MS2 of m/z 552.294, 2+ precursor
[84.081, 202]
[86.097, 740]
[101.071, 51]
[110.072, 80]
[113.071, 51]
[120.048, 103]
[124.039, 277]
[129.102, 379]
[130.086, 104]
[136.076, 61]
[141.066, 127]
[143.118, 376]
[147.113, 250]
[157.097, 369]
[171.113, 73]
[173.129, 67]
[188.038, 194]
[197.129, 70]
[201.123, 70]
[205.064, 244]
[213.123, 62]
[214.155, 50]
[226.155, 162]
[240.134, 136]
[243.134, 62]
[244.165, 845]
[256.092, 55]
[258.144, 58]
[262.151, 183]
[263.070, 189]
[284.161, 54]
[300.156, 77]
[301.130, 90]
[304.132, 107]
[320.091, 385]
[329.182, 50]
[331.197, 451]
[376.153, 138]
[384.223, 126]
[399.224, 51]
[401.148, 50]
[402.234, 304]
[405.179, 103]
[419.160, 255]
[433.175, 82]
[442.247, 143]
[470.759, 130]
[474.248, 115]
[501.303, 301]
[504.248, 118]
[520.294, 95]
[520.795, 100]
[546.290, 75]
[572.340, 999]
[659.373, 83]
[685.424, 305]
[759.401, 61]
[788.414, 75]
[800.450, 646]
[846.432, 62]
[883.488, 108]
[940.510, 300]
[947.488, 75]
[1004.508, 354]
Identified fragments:
* 147.113 = y1
* 244.165 = y2
* 331.197 = y3
* 402.234 = y4
* 501.303 = y5
* 572.340 = y6
* 685.424 = y7
* 800.450 = y8
* 947.488 = y9
* 474.248 = y9²⁺
* 1004.508 = y10
* 157.097 = b2
* 304.132 = b3
* 419.160 = b4
* 130.086 = y1-NH3
* 226.155 = y2-H2O
* 384.223 = y4-H2O
* 883.488 = y9-CH4SO
* 442.247 = y9-CH4SO²⁺
* 940.510 = y10-CH4SO
* 240.134 = b3-CH4SO
* 401.148 = b4-H2O
* 129.102 = a2
* 520.294 = precursor-CH4SO²⁺
* 143.118 = internal AV-CO
* 171.113 = internal AV
* 205.064 = internal GM[Oxidation]
* 258.144 = internal VAS
* 263.070 = internal M[Oxidation]D
* 300.156 = internal DIA
* 320.091 = internal GM[Oxidation]D
* 329.182 = internal AVAS
* 376.153 = internal M[Oxidation]DI
* 399.224 = internal DIAV
* 433.175 = internal GM[Oxidation]DI
* 84.081 = Imm-K-NH3
* 86.097 = Imm-L/I
* 520.795 = precursor-CH4SO²⁺ 13C
Possible peptides:
1. VGM[Oxidation]DIAVASPK - 99%
Modifications: oxidation on M3
Bonds covered: 10 of 10
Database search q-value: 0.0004
From protein: Ornithine carbamoyltransferase (Cthe_1869, A3DGL1)
Taxon: Acetivibrio thermocellus
Precursor neutral mass: 1102.573 Da

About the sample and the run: Sample details: organism: SEM1b microbial consortium (Ruminiclostridium thermocellum, Coprothermobacter proteolyticus, Methanothermobacter thermautotrophicus and others); material: cells from culture; medium: spruce cellulose medium; time: 38 h. Protein digestion was performed with trypsin. Note that the data were acquired on Q Exactive with HCD fragmentation.